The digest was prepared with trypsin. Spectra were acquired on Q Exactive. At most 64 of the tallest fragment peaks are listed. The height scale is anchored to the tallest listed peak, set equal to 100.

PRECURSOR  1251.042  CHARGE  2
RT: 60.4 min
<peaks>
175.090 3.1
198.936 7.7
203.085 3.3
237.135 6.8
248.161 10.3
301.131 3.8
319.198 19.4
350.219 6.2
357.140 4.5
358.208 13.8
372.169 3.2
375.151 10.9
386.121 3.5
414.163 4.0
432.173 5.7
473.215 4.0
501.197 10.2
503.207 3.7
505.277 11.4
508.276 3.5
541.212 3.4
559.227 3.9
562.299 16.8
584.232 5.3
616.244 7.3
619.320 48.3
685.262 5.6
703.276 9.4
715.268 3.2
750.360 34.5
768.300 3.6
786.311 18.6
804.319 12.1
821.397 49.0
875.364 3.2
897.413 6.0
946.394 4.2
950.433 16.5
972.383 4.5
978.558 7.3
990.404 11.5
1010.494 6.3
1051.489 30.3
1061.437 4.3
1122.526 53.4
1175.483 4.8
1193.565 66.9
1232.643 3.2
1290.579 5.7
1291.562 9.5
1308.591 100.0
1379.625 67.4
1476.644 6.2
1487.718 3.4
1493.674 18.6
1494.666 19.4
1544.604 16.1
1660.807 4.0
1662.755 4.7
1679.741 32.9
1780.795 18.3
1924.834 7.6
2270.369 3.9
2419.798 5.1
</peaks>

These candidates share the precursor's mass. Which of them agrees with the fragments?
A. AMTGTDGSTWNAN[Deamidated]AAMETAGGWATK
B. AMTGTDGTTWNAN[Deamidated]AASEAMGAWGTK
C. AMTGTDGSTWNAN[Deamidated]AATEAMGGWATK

Option C. b and y ions matched: 15 for A, 8 for B and 18 for C.

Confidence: almost certain
Fragment annotation:
m/z 175.090: a2
m/z 203.085: b2
m/z 248.161: y2
m/z 301.131: int(WN)
m/z 319.198: y3
m/z 372.169: int(WNA)
m/z 375.151: int(TGTD)
m/z 432.173: int(MGGW)
m/z 473.215: int(TWNA)
m/z 505.277: y4
m/z 562.299: y5
m/z 616.244: b7-H2O
m/z 619.320: y6
m/z 703.276: b8-H2O
m/z 750.360: y7
m/z 804.319: b9-H2O
m/z 821.397: y8
m/z 950.433: y9
m/z 990.404: b10-H2O
m/z 1051.489: y10
m/z 1122.526: y11
m/z 1175.483: b12-H2O
m/z 1193.565: y12
m/z 1290.579: y13-H2O
m/z 1291.562: y13-NH3
m/z 1308.591: y13
m/z 1379.625: y14
m/z 1476.644: y15-NH3
m/z 1493.674: y15
m/z 1494.666: y15 isotope
m/z 1679.741: y16
m/z 1780.795: y17
m/z 1924.834: y19